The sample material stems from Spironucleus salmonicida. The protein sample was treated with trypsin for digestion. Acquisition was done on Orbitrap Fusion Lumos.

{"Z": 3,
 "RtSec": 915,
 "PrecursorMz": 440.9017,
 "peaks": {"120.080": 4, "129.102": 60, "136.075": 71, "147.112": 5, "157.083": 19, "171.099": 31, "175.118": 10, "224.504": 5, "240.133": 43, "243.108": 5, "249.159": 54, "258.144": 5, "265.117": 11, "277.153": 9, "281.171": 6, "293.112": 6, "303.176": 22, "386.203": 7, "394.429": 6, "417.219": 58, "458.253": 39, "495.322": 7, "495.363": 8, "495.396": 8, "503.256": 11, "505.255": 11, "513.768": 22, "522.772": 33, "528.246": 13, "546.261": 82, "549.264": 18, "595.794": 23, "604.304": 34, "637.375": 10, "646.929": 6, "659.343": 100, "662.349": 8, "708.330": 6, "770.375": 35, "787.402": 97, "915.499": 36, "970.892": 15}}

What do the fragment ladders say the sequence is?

With a charge of 3+, the precursor at m/z 440.9017 amounts to 1319.683 Da as a neutral molecule.

y series, C-terminal end first, starting from the mass of water plus a proton (19.018):
y1 175.118: +156.100 = R
y2 303.176: +128.058 = Q
y3 417.219: +114.043 = N
y4 546.261: +129.042 = E
y5 659.343: +113.082 = L/I
y6 787.402: +128.059 = Q
y7 915.499: +128.097 = K
Intact peptide (MH+) less the final y ion: 405.19 = a gap, not read here

The b-ion series, read from the N-terminus, with a start of 1.007 (one proton):
b2 277.153: +276.146 = a mass that would fit L/I + Y
b(n) 662.349: +385.196 = a gap, not read here

Across the two ladders, b 277.153 to the complement of y 915.499: 129.05 = E

Sequence with mass gaps: [276.146 Da]EKQLENQR. Read L as L or I.

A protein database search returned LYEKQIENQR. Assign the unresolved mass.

Gap 276.146 -> LY (276.147)
The whole peptide comes to 1319.683 Da, against 1319.683 measured.

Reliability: 99%
Annotated peaks: immonium Y = 136.075, y1 = 175.118, internal EK-H2O = 240.133, internal NQ = 243.108, a2 = 249.159, internal EK = 258.144, internal YE-CO = 265.117, b2 = 277.153, internal YE = 293.112, y2 = 303.176, internal EKQ = 386.203, y3 = 417.219, y7++ = 458.253, y8-H2O++ = 513.768, y8++ = 522.772, y4-H2O = 528.246, y4 = 546.261, internal YEKQ = 549.264, y9-NH3++ = 595.794, y9++ = 604.304, y5 = 659.343, b5 = 662.349, y6-NH3 = 770.375, y6 = 787.402, y7 = 915.499